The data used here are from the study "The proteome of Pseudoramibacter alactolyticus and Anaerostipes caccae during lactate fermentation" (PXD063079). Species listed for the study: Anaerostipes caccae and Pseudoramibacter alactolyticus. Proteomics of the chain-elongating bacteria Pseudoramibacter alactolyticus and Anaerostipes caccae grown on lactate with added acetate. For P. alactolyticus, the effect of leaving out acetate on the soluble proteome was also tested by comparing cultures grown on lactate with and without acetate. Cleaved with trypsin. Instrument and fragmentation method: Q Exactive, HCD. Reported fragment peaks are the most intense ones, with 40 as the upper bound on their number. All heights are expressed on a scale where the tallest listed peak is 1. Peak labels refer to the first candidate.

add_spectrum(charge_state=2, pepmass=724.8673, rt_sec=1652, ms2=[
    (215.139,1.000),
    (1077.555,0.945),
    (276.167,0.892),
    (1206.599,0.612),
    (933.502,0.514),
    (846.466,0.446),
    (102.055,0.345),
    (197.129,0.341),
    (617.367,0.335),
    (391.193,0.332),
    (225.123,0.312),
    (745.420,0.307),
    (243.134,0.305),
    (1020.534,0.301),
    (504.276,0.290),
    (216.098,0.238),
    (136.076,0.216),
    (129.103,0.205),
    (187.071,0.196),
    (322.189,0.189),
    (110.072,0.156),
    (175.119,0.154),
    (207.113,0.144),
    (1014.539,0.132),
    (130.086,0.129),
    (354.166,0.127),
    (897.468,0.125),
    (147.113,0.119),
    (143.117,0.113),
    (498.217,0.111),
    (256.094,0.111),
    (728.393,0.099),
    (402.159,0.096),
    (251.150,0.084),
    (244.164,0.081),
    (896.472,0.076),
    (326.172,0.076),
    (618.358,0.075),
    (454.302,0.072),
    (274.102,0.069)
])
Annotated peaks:
215.14	a2
1077.56	y10
276.17	y2
1206.60	y11
933.50	y8
846.47	y7
102.06	a1
617.37	y5
391.19	y3
225.12	b2-H2O
745.42	y6
243.13	b2
1020.53	y9
504.28	y4
187.07	int EG
175.12	y1
354.17	b3-H2O
498.22	b5-H2O
256.09	int EGS-H2O
728.39	y6-NH3
274.10	int EGS
Interpretation: ELEGSSTQLLDTR [0.99]
PTMs: none
Calculated monoisotopic mass: 1447.7155 Da
Precursor error: +3.2 ppm
Explained intensity: 75%
Backbone bonds with an ion: 11 of 12
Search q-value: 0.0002
Protein match: Probable nicotinate-nucleotide pyrophosphorylase [carboxylating] (nadC, B0MAU4)
Position in protein: 118-130
Organism: Anaerostipes caccae
Measured neutral mass: 1447.720 Da